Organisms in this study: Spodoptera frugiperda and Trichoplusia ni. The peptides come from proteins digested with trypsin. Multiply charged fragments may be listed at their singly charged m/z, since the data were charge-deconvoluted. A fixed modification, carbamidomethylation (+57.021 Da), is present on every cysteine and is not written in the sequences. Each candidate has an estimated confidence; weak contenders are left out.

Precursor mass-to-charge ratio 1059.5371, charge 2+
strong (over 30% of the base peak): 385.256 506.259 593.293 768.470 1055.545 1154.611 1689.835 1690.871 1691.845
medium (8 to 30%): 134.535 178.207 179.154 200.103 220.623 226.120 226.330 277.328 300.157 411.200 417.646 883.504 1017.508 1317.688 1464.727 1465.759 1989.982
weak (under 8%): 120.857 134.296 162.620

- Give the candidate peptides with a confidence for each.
  QATQPQFYVGDDGNLVPIR
Reliability: 99%

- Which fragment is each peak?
  b2 = 200.103, int QP = 226.120, y3 = 385.256, b4-H2O = 411.200, y7 = 768.470, y8 = 883.504, y10 = 1055.545, y11 = 1154.611, y12 = 1317.688, y13 = 1464.727, y15 = 1689.835, y18 = 1989.982

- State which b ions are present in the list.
  b2.